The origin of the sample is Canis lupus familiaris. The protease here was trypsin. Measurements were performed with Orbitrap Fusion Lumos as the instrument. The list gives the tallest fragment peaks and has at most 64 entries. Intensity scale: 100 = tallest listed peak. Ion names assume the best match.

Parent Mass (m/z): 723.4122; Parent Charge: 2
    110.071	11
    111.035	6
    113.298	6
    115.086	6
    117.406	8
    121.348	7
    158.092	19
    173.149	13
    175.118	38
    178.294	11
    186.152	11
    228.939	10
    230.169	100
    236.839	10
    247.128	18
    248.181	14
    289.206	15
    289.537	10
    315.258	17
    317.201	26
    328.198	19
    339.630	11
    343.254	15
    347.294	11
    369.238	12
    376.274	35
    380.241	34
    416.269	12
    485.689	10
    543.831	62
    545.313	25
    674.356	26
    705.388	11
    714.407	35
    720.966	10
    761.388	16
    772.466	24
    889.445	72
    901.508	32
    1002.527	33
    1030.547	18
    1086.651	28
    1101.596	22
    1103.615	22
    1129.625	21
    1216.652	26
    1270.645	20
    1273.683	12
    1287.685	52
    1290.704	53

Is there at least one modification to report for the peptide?
Yes, as follows: a TMT 6/10/11-plex tag on the N-terminus.

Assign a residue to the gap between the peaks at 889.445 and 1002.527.
The interval measures 113.082 and matches leucine or isoleucine (L/I), residue mass 113.084.

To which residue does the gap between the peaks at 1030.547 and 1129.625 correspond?
The peaks are 99.078 apart, matching valine (V) with residue mass 99.068.

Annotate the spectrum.
175.12	y1
772.47	y8
901.51	y9
1030.55	y10
1129.63	y11
317.20	b1
416.27	b2
545.31	b3
674.36	b4
761.39	b5
889.45	b7
1002.53	b8
1101.60	b9
158.09	y1-NH3
328.20	y3-NH3
289.21	a1
714.41	prec-H2O++
230.17	cleaved tag

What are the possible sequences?
[TMT6plex]-SVEESAGLVGLR [confident, 99%]

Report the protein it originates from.
Protein FMC1 homolog (FMC1, A0A8C0S2H4), residues 90 to 101.